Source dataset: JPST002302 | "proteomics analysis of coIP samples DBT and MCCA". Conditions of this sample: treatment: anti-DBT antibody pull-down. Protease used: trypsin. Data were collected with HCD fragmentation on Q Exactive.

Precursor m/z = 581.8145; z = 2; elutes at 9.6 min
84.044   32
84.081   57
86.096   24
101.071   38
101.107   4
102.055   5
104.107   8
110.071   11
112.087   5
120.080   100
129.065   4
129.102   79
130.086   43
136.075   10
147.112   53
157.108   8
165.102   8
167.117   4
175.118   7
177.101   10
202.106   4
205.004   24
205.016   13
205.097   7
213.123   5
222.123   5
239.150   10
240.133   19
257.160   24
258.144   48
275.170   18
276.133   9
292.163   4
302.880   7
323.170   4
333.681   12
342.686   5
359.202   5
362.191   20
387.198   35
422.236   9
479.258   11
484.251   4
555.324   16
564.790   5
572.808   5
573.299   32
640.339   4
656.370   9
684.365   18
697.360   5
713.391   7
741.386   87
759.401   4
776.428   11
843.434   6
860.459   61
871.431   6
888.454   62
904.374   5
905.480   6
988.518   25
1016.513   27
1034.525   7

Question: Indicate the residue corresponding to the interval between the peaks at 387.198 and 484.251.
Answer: Between the peaks lies a gap of 97.053, matching proline (P), for which the residue mass is 97.053.

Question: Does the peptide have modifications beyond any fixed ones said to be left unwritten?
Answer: No, nothing to report.

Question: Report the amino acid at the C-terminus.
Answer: The residue is lysine (K).

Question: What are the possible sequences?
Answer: RTEPVTGFQK
Posterior probability: 0.99

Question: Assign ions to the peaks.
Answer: 120.080 Imm-F, 741.386 b(7), 129.102 y(1)-H2O, 888.454 b(8), 860.459 a(8), 84.081 Imm-K-NH3, 147.112 y(1), 258.144 y(2)-NH3, 130.086 y(1)-NH3, 101.071 Imm-Q, 387.198 b(3), 84.044 Imm-E-H2O, 573.299 precursor-NH3^2+, 1016.513 b(9), 988.518 a(9), 257.160 y(2)-H2O, 362.191 b(7)-H2O^2+, 684.365 b(6), 275.170 y(2), 333.681 b(6)-H2O^2+, 776.428 y(7), 479.258 y(4), 177.101 int(GF-CO), 276.133 int(FQ), 422.236 y(3), 656.370 a(6), 713.391 a(7), 205.097 int(GF), 871.431 b(8)-NH3, 112.087 Imm-R-NH3, 359.202 a(3), 102.055 Imm-E, 572.808 precursor-H2O^2+, 342.686 b(6)^2+, 759.401 y(7)-NH3, 484.251 b(4), 292.163 b(5)^2+, 101.107 Imm-K

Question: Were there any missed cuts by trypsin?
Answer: No cut occurred after R1, so the count is 1.

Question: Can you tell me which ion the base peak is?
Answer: m/z 120.080 corresponds to Imm-F, i.e. the immonium ion of phenylalanine.

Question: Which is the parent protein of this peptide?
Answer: Lipoamide acyltransferase component of branched-chain alpha-keto acid dehydrogenase complex, mitochondrial (Dbt, P53395), residues 252 to 261.

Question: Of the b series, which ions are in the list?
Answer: b3, b4, b5, b6, b7, b8 and b9.